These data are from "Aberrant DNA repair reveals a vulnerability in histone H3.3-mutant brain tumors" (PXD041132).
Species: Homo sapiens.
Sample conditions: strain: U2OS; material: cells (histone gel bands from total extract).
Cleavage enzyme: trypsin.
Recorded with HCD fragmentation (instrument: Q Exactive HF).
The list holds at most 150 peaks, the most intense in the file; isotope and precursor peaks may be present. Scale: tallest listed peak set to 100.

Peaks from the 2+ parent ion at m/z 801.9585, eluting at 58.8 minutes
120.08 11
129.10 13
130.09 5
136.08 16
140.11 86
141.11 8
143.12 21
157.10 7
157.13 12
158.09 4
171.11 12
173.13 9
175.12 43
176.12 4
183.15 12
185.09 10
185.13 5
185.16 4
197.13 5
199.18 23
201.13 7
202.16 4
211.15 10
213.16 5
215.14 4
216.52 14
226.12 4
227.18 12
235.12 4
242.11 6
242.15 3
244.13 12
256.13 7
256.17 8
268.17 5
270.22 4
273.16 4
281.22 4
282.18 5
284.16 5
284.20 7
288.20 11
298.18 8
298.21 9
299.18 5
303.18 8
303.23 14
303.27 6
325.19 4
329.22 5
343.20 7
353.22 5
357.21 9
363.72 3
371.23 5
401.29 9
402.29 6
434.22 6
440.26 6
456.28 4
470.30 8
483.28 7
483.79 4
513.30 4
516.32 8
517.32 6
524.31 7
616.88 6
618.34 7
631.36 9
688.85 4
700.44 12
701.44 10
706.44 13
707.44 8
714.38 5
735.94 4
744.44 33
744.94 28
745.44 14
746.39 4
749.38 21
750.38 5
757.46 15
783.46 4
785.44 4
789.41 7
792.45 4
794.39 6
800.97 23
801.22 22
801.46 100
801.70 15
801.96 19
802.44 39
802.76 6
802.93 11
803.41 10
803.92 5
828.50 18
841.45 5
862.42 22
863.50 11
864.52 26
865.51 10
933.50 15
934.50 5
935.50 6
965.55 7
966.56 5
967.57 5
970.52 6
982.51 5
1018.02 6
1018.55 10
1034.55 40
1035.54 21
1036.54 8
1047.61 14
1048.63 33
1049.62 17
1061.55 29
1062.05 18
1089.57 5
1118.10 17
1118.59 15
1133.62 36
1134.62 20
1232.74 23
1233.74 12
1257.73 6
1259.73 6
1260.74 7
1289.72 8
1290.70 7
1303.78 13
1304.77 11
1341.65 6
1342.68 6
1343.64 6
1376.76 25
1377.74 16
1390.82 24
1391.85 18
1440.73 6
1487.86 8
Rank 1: ILSGVVTK[Propionyl]MK[Propionyl]MQR
Posterior probability: 90%
Runners-up: none
Modifications: propionylation on K8 and propionylation on K10; Calculated mass: 1601.8997 Da; Error: +1.7 ppm; Matched intensity: 23%; Protein: Small ribosomal subunit protein uS17 (RPS11, P62280); Order not fixed by the main ion series: none
What each peak is: y1-NH3 (158.09), y1 (175.12), y1 iso1 (176.12), a2 (199.18), internal SGV-H2O (226.12), b2 (227.18), internal SGV (244.13), internal GVV (256.17), y2 (303.18), internal SGVV (343.20), b4-H2O (353.22), internal LSGV (357.21), b4 (371.23), y3 (434.22), b5 (470.30), y4 (618.34), y5 (749.38), y5 iso1 (750.38), prec²⁺ (801.96), y6 (933.50), y6 iso1 (934.50), y6 iso2 (935.50), y7 (1034.55), y7 iso1 (1035.54), y7 iso2 (1036.54), y8 (1133.62), y8 iso1 (1134.62), y10 (1289.72), y11 (1376.76)